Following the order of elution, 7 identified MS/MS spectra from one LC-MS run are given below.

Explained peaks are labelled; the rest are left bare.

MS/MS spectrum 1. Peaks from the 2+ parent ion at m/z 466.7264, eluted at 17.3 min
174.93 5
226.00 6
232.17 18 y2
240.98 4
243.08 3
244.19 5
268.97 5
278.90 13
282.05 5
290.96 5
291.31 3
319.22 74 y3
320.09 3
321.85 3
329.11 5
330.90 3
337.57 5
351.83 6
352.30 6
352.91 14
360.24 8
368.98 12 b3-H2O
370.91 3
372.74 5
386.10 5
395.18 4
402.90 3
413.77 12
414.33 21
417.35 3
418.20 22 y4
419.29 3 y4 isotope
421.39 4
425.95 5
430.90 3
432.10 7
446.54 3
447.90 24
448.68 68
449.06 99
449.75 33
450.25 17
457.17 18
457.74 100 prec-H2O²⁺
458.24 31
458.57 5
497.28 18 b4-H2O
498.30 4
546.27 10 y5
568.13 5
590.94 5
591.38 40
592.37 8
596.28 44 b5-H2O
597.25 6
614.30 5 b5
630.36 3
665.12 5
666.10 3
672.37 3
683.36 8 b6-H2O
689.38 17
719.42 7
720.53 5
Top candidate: EEQQVSGR (secure, 99%)
Modifications: none
Calculated monoisotopic mass: 931.4359 Da
Matched intensity: 35%
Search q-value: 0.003

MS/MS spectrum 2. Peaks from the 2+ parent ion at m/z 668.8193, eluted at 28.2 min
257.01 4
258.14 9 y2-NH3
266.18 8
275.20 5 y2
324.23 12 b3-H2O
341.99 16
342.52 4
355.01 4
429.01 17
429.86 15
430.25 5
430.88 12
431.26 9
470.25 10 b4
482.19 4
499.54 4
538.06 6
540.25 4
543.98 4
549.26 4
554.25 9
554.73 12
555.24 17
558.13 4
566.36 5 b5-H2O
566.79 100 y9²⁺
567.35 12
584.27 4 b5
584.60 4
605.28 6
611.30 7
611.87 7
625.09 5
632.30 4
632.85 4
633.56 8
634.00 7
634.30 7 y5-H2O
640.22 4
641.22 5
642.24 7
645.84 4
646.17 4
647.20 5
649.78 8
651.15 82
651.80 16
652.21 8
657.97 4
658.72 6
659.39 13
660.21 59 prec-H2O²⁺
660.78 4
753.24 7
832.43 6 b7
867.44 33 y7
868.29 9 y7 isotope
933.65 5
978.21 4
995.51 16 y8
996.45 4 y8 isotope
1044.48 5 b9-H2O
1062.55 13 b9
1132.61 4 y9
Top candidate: GFHQNTFTEQK (secure, 99%)
Modifications: none
Calculated monoisotopic mass: 1335.6208 Da
Matched intensity: 42%
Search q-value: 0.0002

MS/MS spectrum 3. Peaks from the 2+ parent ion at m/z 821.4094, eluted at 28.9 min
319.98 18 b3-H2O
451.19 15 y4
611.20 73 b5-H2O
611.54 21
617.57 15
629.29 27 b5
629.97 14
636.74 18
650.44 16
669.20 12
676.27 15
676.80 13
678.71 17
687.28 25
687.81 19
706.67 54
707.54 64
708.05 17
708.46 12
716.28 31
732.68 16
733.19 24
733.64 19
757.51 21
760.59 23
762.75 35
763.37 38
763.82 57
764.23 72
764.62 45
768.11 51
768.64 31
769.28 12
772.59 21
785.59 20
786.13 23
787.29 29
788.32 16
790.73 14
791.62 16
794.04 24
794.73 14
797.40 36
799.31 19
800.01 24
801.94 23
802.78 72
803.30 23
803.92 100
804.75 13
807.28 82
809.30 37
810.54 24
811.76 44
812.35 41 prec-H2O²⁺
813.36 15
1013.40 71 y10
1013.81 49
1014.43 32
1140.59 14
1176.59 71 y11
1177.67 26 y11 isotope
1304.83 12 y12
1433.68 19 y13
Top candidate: HAEKYPTPPAVC[Carbamidomethyl]SGK (probable, 90%)
Modifications: carbamidomethylation on C12
Calculated monoisotopic mass: 1640.7981 Da
Matched intensity: 19%
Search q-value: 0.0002

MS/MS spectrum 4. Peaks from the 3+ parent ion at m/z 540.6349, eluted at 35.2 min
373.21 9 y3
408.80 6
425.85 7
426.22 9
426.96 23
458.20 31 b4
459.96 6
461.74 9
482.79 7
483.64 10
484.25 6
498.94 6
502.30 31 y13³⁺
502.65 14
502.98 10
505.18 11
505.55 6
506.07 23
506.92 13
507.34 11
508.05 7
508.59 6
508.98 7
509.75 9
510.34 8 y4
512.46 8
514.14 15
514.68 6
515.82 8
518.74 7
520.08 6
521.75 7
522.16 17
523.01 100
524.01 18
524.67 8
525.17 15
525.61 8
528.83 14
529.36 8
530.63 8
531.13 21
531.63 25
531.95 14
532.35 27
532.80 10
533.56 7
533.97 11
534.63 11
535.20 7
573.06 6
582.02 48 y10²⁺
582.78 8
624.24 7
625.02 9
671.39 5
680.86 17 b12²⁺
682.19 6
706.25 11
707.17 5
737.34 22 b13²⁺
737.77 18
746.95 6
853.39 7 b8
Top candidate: DRADPNALKEHLLK (secure, 99%)
Modifications: none
Calculated monoisotopic mass: 1618.8791 Da
Matched intensity: 20%
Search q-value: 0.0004

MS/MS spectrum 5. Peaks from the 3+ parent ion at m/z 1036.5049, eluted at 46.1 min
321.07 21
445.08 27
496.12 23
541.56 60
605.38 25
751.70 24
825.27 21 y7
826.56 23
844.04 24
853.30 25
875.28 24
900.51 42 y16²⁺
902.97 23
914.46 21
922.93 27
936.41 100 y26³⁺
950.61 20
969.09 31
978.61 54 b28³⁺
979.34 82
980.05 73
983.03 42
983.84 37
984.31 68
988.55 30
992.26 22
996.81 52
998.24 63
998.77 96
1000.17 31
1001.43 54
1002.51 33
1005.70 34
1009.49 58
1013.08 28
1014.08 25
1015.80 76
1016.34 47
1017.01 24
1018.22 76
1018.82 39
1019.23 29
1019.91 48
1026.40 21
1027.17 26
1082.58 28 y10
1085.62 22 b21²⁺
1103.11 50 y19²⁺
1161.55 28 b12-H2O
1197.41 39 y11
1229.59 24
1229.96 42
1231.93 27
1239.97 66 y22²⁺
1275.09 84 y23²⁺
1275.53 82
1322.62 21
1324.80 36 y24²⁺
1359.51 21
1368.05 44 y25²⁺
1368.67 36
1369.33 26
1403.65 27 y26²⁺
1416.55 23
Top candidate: SDVASVASADEFEYKDPVDGSISKHQGIR (probable, 90%)
Modifications: none
Calculated monoisotopic mass: 3106.4843 Da
Matched intensity: 25%
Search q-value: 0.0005

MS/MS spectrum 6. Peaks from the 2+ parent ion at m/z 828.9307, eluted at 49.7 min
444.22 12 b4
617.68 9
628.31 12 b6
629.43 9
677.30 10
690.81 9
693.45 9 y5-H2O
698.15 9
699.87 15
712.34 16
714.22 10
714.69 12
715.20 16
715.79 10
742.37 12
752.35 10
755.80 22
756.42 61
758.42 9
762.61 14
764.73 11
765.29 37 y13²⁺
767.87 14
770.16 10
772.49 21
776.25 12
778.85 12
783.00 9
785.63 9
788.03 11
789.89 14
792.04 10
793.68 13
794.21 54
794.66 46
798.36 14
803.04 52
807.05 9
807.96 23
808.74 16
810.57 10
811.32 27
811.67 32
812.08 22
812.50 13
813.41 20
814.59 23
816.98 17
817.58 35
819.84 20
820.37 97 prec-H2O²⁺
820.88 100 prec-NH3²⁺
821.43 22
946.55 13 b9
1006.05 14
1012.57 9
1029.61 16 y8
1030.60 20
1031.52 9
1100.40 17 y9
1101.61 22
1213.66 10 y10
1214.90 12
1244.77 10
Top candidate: KAEDLAGNFWQHLK (probable, 90%)
Modifications: none
Calculated monoisotopic mass: 1655.8420 Da
Matched intensity: 25%
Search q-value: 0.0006

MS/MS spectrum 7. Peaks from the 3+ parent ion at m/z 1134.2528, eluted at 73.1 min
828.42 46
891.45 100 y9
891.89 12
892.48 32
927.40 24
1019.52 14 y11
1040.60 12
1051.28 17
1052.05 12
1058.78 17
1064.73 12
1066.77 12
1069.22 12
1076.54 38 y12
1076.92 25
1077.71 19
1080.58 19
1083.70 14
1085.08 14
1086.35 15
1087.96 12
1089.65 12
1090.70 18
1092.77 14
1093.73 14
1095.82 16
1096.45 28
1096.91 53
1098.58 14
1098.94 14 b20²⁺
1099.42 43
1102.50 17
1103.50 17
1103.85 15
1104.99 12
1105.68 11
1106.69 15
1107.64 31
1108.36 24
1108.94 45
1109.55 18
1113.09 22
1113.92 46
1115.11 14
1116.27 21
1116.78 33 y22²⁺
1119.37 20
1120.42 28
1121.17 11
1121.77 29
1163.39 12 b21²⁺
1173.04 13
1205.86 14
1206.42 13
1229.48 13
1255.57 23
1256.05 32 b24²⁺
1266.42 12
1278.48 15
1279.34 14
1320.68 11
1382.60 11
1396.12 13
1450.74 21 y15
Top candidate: KLTENGQAVDLNVVLDKLMNEGGAPPGGFFGGR (probable, 90%)
Modifications: none
Calculated monoisotopic mass: 3399.7245 Da
Matched intensity: 20%
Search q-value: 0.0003

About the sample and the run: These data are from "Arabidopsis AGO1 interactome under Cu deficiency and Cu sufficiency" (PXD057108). The sample was obtained from Arabidopsis thaliana. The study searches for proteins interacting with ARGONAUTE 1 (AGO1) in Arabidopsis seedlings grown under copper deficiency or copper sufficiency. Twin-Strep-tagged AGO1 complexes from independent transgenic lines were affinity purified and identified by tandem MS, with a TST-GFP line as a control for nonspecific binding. Experimental condition: strain: Col-0; material: seedlings; time: 12 days growth; extract: Strep-Tactin affinity purification of TST-AGO1 complexes. The digesting enzyme was trypsin. Spectra from Orbitrap Fusion, fragmentation method CID. Fragment m/z values are accurate only to about 0.5.